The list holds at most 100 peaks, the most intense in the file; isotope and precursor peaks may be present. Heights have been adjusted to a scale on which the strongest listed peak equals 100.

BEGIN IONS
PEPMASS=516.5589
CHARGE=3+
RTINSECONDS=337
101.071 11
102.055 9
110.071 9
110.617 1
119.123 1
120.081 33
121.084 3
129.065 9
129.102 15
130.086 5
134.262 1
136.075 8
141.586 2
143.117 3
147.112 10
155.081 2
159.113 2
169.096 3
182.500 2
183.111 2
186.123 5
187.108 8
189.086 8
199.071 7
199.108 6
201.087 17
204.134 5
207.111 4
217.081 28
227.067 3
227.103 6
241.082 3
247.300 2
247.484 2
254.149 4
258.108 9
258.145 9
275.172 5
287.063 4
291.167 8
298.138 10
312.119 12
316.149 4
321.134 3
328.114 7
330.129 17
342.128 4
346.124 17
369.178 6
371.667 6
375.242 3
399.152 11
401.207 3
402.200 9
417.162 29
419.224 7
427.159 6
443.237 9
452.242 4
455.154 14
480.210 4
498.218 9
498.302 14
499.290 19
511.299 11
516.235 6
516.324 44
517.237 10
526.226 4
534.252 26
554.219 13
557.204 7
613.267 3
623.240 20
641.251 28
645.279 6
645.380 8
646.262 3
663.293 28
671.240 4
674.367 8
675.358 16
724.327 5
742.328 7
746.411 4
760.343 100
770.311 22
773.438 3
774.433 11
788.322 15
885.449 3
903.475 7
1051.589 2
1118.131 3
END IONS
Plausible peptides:
1. SDDHVSFPEDQSGK (0.99)
Elemental formula: C64H94N18O27; Precursor mass error: +0.8 ppm; Share of listed intensity explained: 48%; Backbone bonds with an ion: 10 of 13
Ions assigned:
| m/z | ion |
|---|---|
| 101.07 | Imm-Q |
| 102.06 | Imm-E |
| 110.07 | Imm-H |
| 120.08 | Imm-F |
| 121.08 | Imm-F M+1 |
| 129.10 | y1-H2O |
| 130.09 | y1-NH3 |
| 147.11 | y1 |
| 186.12 | y2-H2O |
| 187.11 | y2-NH3 |
| 199.11 | PE-CO internal |
| 204.13 | y2 |
| 227.10 | PE internal |
| 291.17 | y3 |
| 342.13 | PED internal |
| 371.67 | y7-H2O 2+ |
| 402.20 | y4-NH3 |
| 419.22 | y4 |
| 427.16 | a4 |
| 455.15 | b4 |
| 526.23 | a5 |
| 534.25 | y5 |
| 554.22 | b5 |
| 623.24 | b6-H2O |
| 641.25 | b6 |
| 645.28 | y6-H2O |
| 646.26 | y6-NH3 |
| 663.29 | y6 |
| 742.33 | y7-H2O |
| 760.34 | y7 |
| 770.31 | b7-H2O |
| 788.32 | b7 |

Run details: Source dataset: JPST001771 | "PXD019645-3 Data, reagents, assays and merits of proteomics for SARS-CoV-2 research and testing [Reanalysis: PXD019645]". Sample details: material: cells. Digestion: trypsin. Instrument used: Orbitrap Fusion Lumos.